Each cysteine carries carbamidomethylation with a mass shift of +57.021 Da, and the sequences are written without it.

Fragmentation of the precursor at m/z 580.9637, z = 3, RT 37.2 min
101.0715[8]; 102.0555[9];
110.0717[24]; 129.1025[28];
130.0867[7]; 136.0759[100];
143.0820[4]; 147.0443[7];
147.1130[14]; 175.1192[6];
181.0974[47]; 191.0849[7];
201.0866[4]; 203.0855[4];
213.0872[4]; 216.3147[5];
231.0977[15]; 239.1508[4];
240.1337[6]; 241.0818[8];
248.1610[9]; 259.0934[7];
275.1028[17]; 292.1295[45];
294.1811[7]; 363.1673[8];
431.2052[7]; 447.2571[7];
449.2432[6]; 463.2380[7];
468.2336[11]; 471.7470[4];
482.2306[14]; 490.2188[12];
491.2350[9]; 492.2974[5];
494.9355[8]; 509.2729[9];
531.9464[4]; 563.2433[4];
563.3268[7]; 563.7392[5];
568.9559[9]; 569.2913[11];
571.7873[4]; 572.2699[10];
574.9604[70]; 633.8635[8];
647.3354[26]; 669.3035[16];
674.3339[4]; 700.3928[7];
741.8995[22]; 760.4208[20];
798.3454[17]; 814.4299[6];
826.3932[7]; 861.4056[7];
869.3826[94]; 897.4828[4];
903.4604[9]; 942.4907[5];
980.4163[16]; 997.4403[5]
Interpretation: EESEKQLHLAEAQTK (confidence 0.99)
Modifications: none
Elemental formula: C73H121N21O28
Calculated monoisotopic mass: 1739.8690 Da
Mass error: +0.2 ppm
Bond coverage: 8 of 14
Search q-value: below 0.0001
From protein: Ribosome-binding protein 1 (Rrbp1, Q99PL5)
Neutral mass: 1739.869 Da
Residues the ladder does not order: S3-E4, K5-L7, A10-E11, A12-Q13
Ions assigned: y1 = 147.11 | y2 = 248.16 | y4 = 447.26 | y6 = 647.34 | y7 = 760.42 | y8 = 897.48 | y8^2 = 449.24 | y11^2 = 633.86 | y13^2 = 741.90 | y13^3 = 494.94 | b2 = 259.09 | b8^2 = 491.24 | y1-H2O = 129.10 | y1-NH3 = 130.09 | b2-H2O = 241.08 | b7-H2O = 826.39 | b8-H2O^2 = 482.23 | b12-H2O^2 = 674.33 | a1 = 102.06 | a2 = 231.10 | p-H2O^3 = 574.96 | QLHL internal = 492.30 | imm(Q) = 101.07 | imm(H) = 110.07
Likely interfering peptide: YQAECSQFK (2+), giving b2 = 292.13 | y2 = 294.18 | b3 = 363.17 | y4 = 509.27 | y5 = 669.30 | y6 = 798.35 | y7 = 869.38 | y8 = 997.44

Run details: Species sampled: Mus musculus. Recorded for this sample: genotype: wild type; health: healthy. Proteins were proteolysed with trypsin. Mass spectrometer: Q Exactive HF-X. Fragmentation method: HCD.